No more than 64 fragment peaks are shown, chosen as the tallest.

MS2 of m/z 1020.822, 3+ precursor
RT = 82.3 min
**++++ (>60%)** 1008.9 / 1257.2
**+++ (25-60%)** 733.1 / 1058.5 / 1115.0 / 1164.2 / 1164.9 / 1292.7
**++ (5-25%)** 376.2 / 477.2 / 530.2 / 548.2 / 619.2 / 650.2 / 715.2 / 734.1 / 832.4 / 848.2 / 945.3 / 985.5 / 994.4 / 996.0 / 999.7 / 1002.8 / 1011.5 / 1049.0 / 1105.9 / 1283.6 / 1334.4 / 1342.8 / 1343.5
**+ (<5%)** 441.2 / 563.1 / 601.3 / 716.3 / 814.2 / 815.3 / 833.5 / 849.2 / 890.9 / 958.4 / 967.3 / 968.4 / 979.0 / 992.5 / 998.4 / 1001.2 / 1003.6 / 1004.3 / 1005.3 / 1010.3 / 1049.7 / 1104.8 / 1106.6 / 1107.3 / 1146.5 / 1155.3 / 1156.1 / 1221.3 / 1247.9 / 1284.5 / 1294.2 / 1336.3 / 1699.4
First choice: (+229.16)-MSDSPTPC(+57.02)SGSSFEDTEALVNAATK(+229.16) (99%)
Mods: a TMT 6/10/11-plex tag on the N-terminus, carbamidomethylation on C8 and a TMT 6/10/11-plex tag on K25
Formula: C122[13C]8H208N30[15N]2O48S2
Calculated monoisotopic mass: 3059.4469 Da
Bond coverage: 11 of 24
Protein: Transforming acidic coiled-coil-containing protein 2 (Tacc2, Q9JJG0)
Protein positions: 768-792
Marked peaks:
m/z 376.2: y1
m/z 477.2: y2
m/z 530.2: y3-H2O
m/z 548.2: y3
m/z 563.1: b3
m/z 601.3: y4-H2O
m/z 619.2: y4
m/z 650.2: b4
m/z 715.2: y5-H2O
m/z 733.1: y5
m/z 734.1: y5 M+1
m/z 832.4: y6
m/z 833.5: y6 M+1
m/z 848.2: b6
m/z 849.2: b6 M+1
m/z 945.3: b7
m/z 958.4: b16 2+
m/z 998.4: y8-H2O
m/z 1058.5: y18 2+ or b18 2+
m/z 1105.9: b19-H2O 2+
m/z 1115.0: b19 2+
m/z 1164.9: b20 2+
m/z 1247.9: b22-H2O 2+
m/z 1257.2: b22 2+
m/z 1292.7: b23 2+
m/z 1342.8: b24 2+

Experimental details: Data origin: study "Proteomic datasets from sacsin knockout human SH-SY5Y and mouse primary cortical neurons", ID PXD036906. Derived from Mus musculus. Digest: trypsin. Fragmentation = CID. Expect fragment mass errors of up to 0.5 m/z.